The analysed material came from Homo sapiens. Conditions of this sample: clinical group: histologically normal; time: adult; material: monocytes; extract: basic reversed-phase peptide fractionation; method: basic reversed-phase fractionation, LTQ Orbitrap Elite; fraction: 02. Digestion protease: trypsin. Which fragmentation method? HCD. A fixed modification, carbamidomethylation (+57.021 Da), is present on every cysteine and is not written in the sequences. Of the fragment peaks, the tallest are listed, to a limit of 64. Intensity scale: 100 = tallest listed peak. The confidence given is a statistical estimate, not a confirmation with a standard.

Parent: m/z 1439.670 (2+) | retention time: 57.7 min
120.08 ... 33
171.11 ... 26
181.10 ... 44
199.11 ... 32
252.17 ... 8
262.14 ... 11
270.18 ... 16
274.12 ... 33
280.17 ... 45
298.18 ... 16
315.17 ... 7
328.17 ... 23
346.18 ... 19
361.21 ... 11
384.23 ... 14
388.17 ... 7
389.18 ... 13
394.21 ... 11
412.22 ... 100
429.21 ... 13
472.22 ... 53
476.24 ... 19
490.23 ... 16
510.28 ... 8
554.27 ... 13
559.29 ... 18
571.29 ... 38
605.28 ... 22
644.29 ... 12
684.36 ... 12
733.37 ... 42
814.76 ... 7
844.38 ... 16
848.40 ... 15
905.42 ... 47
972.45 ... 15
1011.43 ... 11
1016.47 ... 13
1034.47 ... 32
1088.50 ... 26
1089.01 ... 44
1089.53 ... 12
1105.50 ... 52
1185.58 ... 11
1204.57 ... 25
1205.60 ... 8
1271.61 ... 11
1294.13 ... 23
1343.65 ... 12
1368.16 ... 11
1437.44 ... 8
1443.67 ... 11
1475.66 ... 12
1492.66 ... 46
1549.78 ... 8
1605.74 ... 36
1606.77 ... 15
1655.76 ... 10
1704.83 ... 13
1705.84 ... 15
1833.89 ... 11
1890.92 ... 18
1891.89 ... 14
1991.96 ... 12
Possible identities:
1) [Carbamyl]-TFPTVNPSTGEVICQVAEGDKEDVDK	0.99
Chemical formula: C121H192N32O47S | Theoretical neutral mass: 2877.3338 Da | Matched intensity: 74% | Bond coverage: 17 of 25 | Observed mass: 2877.325 Da
Explained peaks: imm F 120.08, internal-VA 171.11, internal-PT-H2O 181.10, internal-PT 199.11, y2 262.14, b2-H2O 274.12, internal-PTV-H2O 280.17, internal-PTV 298.18, internal-TVN 315.17, internal-FPT-H2O 328.17, internal-FPT 346.18, y3 361.21, internal-CQV 388.17, b3 389.18, internal-PTVN 412.22, b4-H2O 472.22, y4 476.24, b4 490.23, b5-H2O 571.29, y5 605.28, y6 733.37, y7 848.40, y8 905.42, y9-H2O 1016.47, y9 1034.47, y20++ 1088.50, y20++ isotope 1089.01, y10 1105.50, y11 1204.57, y24++ 1294.13, y13 1492.66, y14 1605.74, y15 1704.83, y15 isotope 1705.84